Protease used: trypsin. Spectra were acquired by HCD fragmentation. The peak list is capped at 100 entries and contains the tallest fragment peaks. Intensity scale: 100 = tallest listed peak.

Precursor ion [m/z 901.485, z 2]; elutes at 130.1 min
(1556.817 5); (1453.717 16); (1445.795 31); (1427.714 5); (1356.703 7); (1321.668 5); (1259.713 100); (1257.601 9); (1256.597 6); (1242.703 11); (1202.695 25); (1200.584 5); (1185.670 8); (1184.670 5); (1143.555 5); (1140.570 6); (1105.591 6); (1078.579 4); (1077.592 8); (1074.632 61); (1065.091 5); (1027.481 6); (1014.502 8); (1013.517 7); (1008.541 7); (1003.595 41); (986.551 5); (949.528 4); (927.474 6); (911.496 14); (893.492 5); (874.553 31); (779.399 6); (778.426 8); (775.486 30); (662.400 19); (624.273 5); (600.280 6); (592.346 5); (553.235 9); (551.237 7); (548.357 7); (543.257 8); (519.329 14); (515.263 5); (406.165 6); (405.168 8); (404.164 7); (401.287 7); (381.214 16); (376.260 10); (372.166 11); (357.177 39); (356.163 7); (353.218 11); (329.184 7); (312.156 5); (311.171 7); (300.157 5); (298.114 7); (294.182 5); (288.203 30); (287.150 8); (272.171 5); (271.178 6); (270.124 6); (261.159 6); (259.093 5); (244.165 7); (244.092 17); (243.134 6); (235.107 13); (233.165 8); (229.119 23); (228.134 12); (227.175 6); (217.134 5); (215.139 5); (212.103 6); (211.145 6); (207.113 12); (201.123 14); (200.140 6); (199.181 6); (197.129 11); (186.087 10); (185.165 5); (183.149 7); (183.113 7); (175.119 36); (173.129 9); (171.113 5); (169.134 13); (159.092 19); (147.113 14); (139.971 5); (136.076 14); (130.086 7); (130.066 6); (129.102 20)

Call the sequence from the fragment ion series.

The precursor appears at m/z 901.485 with charge 2+; its neutral mass is 1800.955 Da.

y-ion ladder, read starting at the C-terminus, from H2O plus a proton (19.018):
y1 175.119: +156.101 = R
y2 288.203: +113.084 = L/I
y3 401.287: +113.084 = L/I
y4 548.357: +147.070 = F
y5 662.400: +114.043 = N
y6 775.486: +113.086 = L/I
y7 874.553: +99.067 = V
y8 1003.595: +129.042 = E
y9 1074.632: +71.037 = A
y10 1202.695: +128.063 = Q
y11 1259.713: +57.018 = G
y12 1445.795: +186.082 = W
What remains between the final y ion and the whole peptide (MH+)? 356.17 = residues left unassigned

Here is the b series, read from the N-terminus and starting from a proton (1.007):
b2 229.119: +228.112 = a gap (could be D + L/I, or E + V, or M + P, in either order)
b3 357.177: +128.058 = Q
b4 543.257: +186.080 = W
b5 600.280: +57.023 = G
b 1027.481: +427.201 = residues left unassigned
b 1140.570: +113.089 = L/I

The steps fix (228.112 Da)QWGQAEVLNFLLR, where a mass stands for residues that they leave open. Any L could be I.

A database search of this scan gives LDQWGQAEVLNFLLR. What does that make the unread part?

- LD: calculated 228.111, observed 228.112
The whole peptide comes to 1800.952 Da, against 1800.955 measured.

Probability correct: 0.99
Peak assignments: 175.119 is y1 | 288.203 is y2 | 401.287 is y3 | 548.357 is y4 | 662.400 is y5 | 775.486 is y6 | 874.553 is y7 | 1003.595 is y8 | 1074.632 is y9 | 1202.695 is y10 | 1259.713 is y11 | 1445.795 is y12 | 229.119 is b2 | 357.177 is b3 | 543.257 is b4 | 600.280 is b5 | 1027.481 is b9 | 1140.570 is b10 | 271.178 is y2-NH3 | 1184.670 is y10-H2O | 1185.670 is y10-NH3 | 1556.817 is y13-NH3 | 778.426 is y13-H2O++ | 201.123 is a2 | 329.184 is a3 | 515.263 is a4 | 186.087 is int GQ | 199.181 is int LL-CO | 200.140 is int LN-CO | 227.175 is int LL | 228.134 is int LN | 233.165 is int FL-CO | 244.092 is int DQ | 261.159 is int FL | 300.157 is int AEV | 372.166 is int QWG | 159.092 is W immonium